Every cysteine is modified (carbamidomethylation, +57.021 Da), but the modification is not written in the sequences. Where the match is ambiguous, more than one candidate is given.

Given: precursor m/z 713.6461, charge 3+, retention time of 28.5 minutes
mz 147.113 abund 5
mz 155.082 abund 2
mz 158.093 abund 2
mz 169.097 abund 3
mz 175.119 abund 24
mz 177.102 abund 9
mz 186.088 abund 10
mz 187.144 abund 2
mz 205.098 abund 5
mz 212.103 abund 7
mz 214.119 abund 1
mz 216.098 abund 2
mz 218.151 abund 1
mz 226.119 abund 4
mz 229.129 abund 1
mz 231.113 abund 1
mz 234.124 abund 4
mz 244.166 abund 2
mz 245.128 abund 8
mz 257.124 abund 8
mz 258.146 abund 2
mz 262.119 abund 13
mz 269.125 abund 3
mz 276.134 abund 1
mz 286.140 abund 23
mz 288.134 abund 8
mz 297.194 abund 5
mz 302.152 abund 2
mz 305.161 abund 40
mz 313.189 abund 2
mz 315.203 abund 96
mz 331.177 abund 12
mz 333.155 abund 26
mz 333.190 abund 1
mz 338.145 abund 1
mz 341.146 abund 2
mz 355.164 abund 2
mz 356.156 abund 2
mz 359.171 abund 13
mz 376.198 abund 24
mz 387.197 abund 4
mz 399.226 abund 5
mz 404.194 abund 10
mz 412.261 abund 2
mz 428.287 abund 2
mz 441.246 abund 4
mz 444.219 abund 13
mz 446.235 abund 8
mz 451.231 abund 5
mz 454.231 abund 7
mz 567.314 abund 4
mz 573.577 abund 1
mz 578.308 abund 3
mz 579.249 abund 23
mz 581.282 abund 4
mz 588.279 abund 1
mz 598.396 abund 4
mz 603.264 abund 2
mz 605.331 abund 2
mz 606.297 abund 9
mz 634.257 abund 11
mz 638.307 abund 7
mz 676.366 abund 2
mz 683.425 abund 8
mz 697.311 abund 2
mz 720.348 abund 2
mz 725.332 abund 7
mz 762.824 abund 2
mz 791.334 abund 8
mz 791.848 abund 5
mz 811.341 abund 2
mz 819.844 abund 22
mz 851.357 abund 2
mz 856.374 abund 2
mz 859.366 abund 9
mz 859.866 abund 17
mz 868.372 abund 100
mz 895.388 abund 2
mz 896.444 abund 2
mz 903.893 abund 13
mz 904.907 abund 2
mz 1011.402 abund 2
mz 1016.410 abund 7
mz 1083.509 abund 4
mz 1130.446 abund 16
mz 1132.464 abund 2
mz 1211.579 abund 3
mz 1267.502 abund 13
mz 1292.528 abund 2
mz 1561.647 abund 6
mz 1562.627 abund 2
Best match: AGGFAPGGGSLHNCMSGHGPDR - 0.99
Elemental formula: C87H131N31O29S2 | Explained intensity: 57% | Source protein: Homogentisate 1,2-dioxygenase (hmgA, Q1D8L9) | Protein positions: 357-378 | Species: Myxococcus xanthus | Neutral mass: 2137.916 Da | Residues the ladder does not order: A1-G3, G9-L11, P20-D21
Peak assignments:
* 175.12 = y1
* 387.20 = y3
* 444.22 = y4
* 581.28 = y5
* 638.31 = y6
* 725.33 = y7
* 856.37 = y8
* 1016.41 = y9
* 1130.45 = y10
* 1267.50 = y11
* 634.26 = y11++
* 762.82 = y14++
* 791.33 = y15++
* 819.84 = y16++
* 868.37 = y17++
* 903.89 = y18++
* 186.09 = b3
* 333.16 = b4
* 404.19 = b5
* 811.34 = y16-NH3++
* 859.37 = y17-H2O++
* 859.87 = y17-NH3++
* 895.39 = y18-NH3++
* 158.09 = a3
* 305.16 = a4
* 376.20 = a5
* 155.08 = int(PG)
* 169.10 = int(AP)
* 177.10 = int(GF-CO)
* 205.10 = int(GF)
* 212.10 = int(PGG)
* 226.12 = int(APG)
* 258.15 = int(GSL)
* 262.12 = int(GGF)
* 269.13 = int(PGGG)
* 276.13 = int(GFA)
* 356.16 = int(PGGGS)

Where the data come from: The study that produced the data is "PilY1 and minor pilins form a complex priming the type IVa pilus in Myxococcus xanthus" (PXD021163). Organism(s): Myxococcus xanthus DK 1622. Experimental condition: strain: DK1622 derivative. enzyme=trypsin. Mass spectrometer: Q Exactive.